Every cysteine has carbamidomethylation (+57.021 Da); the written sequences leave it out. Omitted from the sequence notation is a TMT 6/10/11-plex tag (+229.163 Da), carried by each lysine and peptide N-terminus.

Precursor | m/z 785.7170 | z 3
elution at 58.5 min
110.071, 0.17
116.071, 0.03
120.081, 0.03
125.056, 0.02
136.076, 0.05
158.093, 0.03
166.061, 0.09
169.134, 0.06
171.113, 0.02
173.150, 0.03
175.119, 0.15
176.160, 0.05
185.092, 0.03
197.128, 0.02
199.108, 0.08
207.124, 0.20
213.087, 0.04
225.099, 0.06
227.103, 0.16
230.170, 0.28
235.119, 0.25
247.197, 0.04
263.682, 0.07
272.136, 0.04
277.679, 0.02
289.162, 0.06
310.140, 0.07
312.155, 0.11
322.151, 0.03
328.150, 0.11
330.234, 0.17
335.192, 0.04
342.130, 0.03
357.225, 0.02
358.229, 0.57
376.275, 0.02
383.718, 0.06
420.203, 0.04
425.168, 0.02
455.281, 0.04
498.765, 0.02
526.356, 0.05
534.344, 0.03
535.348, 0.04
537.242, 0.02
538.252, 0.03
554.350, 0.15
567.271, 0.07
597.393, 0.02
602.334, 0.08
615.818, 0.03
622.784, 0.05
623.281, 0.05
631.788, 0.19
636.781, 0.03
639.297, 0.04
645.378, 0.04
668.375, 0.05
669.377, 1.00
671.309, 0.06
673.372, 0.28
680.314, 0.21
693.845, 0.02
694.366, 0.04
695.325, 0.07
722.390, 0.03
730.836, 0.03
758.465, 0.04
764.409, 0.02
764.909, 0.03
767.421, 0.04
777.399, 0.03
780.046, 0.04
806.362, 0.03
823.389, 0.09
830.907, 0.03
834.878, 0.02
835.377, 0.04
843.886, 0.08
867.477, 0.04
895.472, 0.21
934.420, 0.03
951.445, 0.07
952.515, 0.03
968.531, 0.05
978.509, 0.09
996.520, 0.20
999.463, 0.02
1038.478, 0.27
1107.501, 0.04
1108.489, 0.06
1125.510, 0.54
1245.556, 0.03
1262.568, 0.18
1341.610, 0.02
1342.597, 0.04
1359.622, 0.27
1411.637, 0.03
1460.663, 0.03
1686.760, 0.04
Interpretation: QPVDPETPHSSQQQFMNR (confident, 99%)
Modified residues: only the fixed ones; Monoisotopic mass: 2354.1276 Da; Matched intensity: 83%; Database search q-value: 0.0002; Measured neutral mass: 2354.129 Da
Assignments:
175.119	y1
289.162	y2
420.203	y3
567.271	y4
695.325	y5
823.389	y6
951.445	y7
1038.478	y8
1125.510	y9
1262.568	y10
631.788	y10(2+)
1359.622	y11
680.314	y11(2+)
1460.663	y12
730.836	y12(2+)
1686.760	y14
843.886	y14(2+)
999.463	y17(2+)
358.229	b1
455.281	b2
554.350	b3
669.377	b4
895.472	b6
996.520	b7
615.818	b9(2+)
830.907	b13(2+)
158.093	y1-NH3
272.136	y2-NH3
806.362	y6-NH3
934.420	y7-NH3
1107.501	y9-H2O
1108.489	y9-NH3
622.784	y10-H2O(2+)
623.281	y10-NH3(2+)
1341.610	y11-H2O
1342.597	y11-NH3
671.309	y11-H2O(2+)
834.878	y14-H2O(2+)
835.377	y14-NH3(2+)
978.509	b7-H2O
693.845	b11-H2O(2+)
330.234	a1
526.356	a3
867.477	a6
968.531	a7
780.046	parent-NH3(3+)
169.134	int(PV-CO)
171.113	int(TP-CO)
185.092	int(DP-CO)
197.128	int(PV)
199.108	int(TP)
207.124	int(PH-CO)
213.087	int(DP)
225.099	int(HS)
227.103	int(PE)
235.119	int(PH)
310.140	int(PET-H2O)
312.155	int(PVD)
322.151	int(PHS)
328.150	int(PET)
342.130	int(DPE)
537.242	int(PHSSQ)
538.252	int(PVDPE)
639.297	int(PVDPET)
110.071	immonium H
120.081	immonium F
230.170	intact tag

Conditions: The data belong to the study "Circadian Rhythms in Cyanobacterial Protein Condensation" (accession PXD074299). This sample is of Synechococcus elongatus PCC 7942 = FACHB-805 origin. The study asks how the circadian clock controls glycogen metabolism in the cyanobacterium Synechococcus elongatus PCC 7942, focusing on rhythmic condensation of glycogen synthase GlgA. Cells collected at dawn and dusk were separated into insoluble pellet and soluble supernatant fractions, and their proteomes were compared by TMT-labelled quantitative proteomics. Recorded for this sample: strain: PCC 7942; time: dawn; extract: soluble supernatant fraction. Enzyme: trypsin. Fragmentation by HCD; spectra measured on Orbitrap Fusion Lumos.